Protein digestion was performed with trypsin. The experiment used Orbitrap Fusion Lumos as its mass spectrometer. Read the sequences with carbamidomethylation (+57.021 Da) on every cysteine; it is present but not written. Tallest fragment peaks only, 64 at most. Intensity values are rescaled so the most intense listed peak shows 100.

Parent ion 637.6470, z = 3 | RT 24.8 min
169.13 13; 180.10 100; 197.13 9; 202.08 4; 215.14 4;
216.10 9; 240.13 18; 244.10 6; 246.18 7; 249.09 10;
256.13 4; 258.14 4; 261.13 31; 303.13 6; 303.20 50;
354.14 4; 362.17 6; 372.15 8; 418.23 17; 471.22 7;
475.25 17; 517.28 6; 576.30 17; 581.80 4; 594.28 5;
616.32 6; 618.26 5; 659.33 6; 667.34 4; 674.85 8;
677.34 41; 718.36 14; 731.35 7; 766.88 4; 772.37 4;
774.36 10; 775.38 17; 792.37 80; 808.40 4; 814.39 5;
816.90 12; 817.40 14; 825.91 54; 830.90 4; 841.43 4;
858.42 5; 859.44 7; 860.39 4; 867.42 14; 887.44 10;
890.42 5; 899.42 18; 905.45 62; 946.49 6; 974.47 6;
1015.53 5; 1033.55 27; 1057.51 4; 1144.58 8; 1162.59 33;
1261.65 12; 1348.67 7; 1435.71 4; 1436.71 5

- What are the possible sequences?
  IM[+15.9949]TNSSVEKIDTTGN[+0.9840]GVK
How sure: confident

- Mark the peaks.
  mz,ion
792.37,y8
905.45,y9
825.91,y16++
303.20,y3
677.34,y7
1162.59,y11
261.13,b2
1033.55,y10
899.42,y17++
240.13,int(EK-H2O)
576.30,y6
475.25,y5
775.38,y15++
418.23,y4
718.36,y14++
817.40,y16-NH3++
867.42,y17-CH4SO++
816.90,y16-H2O++
1261.65,y12
887.44,y9-H2O
774.36,y8-H2O
249.09,int(M[+15.9949]T)
216.10,int(TN)
197.13,b2-CH4SO
1144.58,y11-H2O
674.85,y13++
246.18,y2
616.32,parent-CH4SO+++
659.33,y7-H2O
517.28,y10++
362.17,b3
303.13,int(TNS)
814.39,b8-CH4SO
890.42,y17-H2O++
1015.53,y10-H2O
1436.71,y14 M+1
1435.71,y14
581.80,y11++
766.88,y15-NH3++
202.08,int(NS)
258.14,int(EK)